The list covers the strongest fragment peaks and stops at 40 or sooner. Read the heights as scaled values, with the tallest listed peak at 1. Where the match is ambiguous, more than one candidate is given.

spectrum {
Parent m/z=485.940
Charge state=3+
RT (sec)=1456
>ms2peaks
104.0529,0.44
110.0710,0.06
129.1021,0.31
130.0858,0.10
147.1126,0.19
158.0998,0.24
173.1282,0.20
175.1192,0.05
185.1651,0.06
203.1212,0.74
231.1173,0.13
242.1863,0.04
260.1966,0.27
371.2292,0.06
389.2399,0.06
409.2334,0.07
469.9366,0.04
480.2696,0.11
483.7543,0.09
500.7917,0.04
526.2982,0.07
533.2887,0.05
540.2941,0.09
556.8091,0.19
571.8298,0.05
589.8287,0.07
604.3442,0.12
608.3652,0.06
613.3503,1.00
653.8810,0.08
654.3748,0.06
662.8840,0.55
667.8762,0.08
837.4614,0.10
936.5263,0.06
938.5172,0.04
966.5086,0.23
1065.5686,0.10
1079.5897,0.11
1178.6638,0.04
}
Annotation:
mz,ion
104.0529,imm M
129.1021,y1-H2O+
130.0858,y1-NH3+
147.1126,y1+
203.1212,a2+
231.1173,b2+
242.1863,y2-H2O+
260.1966,y2+
371.2292,y3-H2O+
389.2399,y3+
409.2334,y9+++
556.8091,y8++
604.3442,y9-H2O++
613.3503,y9++
653.8810,y10-H2O++
654.3748,y10-NH3++
662.8840,y10++
Interpretation: MVIYREFKELK
Reliability: high, 99%
Modifications: none
Theoretical neutral mass: 1454.7956 Da
Matched intensity: 69%
Backbone bonds with an ion: 6 of 10
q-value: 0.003
Measured neutral mass: 1454.798 Da
Residues the ladder does not order: Y4-K8

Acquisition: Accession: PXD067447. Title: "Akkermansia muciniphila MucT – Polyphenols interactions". The sample was sourced from Akkermansia muciniphila ATCC BAA-835. The sample: strain: MucT (ATCC BAA-835); material: cells; medium: basal medium; treatment: vehicle control; time: 12 h. Digest: trypsin. Data were collected with HCD fragmentation on Orbitrap Exploris 480.